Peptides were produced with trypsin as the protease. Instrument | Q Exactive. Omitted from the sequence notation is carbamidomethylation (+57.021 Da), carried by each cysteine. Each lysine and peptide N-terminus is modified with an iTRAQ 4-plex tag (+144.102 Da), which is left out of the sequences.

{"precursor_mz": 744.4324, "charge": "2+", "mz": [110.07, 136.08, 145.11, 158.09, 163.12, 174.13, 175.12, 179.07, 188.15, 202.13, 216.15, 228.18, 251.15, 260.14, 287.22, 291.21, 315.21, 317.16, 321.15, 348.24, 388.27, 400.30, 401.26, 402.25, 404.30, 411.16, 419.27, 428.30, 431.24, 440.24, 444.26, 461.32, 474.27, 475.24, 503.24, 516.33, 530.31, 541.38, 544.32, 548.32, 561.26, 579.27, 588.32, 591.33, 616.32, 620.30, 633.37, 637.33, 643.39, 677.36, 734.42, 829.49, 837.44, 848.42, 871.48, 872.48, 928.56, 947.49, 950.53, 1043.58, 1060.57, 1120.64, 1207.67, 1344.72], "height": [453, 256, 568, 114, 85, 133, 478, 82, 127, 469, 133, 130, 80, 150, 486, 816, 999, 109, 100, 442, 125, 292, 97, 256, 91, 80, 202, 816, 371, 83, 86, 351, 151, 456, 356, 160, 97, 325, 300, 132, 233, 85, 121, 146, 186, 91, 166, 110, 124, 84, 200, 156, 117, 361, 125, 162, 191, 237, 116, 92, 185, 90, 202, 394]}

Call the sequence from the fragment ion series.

The neutral mass calculated from the precursor m/z 744.4324 and charge 2+ is 1486.850 Da.

Beginning at water plus a proton (19.018), read the y ions from the C-terminus:
y1 291.21: +272.19 = K(+144.10)
y2 419.27: +128.06 = Q
y3 548.32: +129.05 = E
y4 677.36: +129.04 = E
y6 848.42: +171.06 = a gap (could be G + N, in either order)
y7 947.49: +99.07 = V
y8 1060.57: +113.08 = L/I
Last y ion to MH+: 427.29 = unidentified residues

b ions read from the N-terminal end; the starting point is a proton (1.007):
b1 202.13: +201.12 = G with the terminal +144.10
b2 315.21: +113.08 = L/I
b3 428.30: +113.09 = L/I
b4 541.38: +113.08 = L/I

Partial sequence: GLLLV<171.06>EEQK. Any L could be I.

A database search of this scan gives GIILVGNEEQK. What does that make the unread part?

171.06: GN, 171.064 by calculation
The peptide's calculated mass is 1486.860 Da.

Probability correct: 90%
Matched peaks:
cleaved tag: 145.11
a1: 174.13
b1: 202.13
a2: 287.22
y1: 291.21
b2: 315.21
a3: 400.30
y2-H2O: 401.26
y2-NH3: 402.25
y2: 419.27
b3: 428.30
y3-H2O: 530.31
b4: 541.38
y3: 548.32
y4: 677.36
y6: 848.42
y7: 947.49
y8: 1060.57